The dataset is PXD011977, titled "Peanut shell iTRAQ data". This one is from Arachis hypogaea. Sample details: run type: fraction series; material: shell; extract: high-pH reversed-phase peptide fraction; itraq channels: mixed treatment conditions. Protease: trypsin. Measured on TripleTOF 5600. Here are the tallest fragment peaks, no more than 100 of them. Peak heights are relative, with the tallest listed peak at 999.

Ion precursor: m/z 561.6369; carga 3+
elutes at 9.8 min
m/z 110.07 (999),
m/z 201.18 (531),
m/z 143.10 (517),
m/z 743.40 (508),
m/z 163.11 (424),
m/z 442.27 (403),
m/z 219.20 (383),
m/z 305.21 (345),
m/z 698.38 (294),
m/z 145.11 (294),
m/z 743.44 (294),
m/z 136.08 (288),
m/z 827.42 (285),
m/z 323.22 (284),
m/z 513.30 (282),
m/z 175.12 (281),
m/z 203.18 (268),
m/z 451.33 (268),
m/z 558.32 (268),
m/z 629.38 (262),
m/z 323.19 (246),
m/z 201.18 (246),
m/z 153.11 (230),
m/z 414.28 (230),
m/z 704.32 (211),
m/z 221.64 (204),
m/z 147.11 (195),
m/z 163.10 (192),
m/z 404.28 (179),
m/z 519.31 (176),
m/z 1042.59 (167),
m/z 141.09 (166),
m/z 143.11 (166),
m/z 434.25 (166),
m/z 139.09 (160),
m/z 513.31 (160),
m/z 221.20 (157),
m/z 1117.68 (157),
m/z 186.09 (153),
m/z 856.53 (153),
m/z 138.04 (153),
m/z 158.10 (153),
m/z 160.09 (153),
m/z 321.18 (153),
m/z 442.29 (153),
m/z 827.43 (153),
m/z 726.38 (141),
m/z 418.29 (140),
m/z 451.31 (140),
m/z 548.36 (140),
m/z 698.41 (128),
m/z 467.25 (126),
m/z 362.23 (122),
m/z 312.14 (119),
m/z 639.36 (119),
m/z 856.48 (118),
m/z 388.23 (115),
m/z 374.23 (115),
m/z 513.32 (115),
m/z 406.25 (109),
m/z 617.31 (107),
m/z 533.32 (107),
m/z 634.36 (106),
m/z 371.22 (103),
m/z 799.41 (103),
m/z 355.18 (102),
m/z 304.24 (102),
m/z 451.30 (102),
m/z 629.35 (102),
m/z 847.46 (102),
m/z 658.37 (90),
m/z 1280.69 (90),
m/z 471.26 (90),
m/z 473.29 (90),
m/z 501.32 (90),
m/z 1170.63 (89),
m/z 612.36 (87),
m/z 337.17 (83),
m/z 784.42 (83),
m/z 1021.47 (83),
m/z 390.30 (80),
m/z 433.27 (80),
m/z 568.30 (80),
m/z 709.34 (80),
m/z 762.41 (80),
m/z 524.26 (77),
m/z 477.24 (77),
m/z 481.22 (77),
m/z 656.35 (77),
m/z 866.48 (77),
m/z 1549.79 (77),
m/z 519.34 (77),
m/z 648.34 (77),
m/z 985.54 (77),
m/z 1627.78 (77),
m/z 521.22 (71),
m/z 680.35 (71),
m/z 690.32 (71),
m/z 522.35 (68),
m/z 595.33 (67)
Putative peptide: [iTRAQ8plex]-HAQGEINAGINVR (confidence 99%)
Chemical formula: C64[13C]7H119N24[15N]O22
Calculated monoisotopic mass: 1681.9167 Da
Precursor error: -16.5 ppm
Share of listed intensity explained: 33%
Backbone bonds with an ion: 11 of 12
Residues the ladder does not order: N11-V12
Identified fragments: H immonium (110.07); y1-NH3 (158.10); y1 (175.12); b1++ (221.64); intact tag (305.21); b3++ (321.18); y3-NH3 (371.22); y3 (388.23); a1 (414.28); b1 (442.27); y4 (501.32); b2 (513.31); y5 (558.32); y6-NH3 (612.36); y6 (629.38); b10-H2O++ (639.36); b10++ (648.34); b4-H2O (680.35); b4 (698.38); y7-NH3 (726.38); y7 (743.40); b5 (827.43); y8 (856.48); y9 (985.54); y10 (1042.59); y11 (1170.63)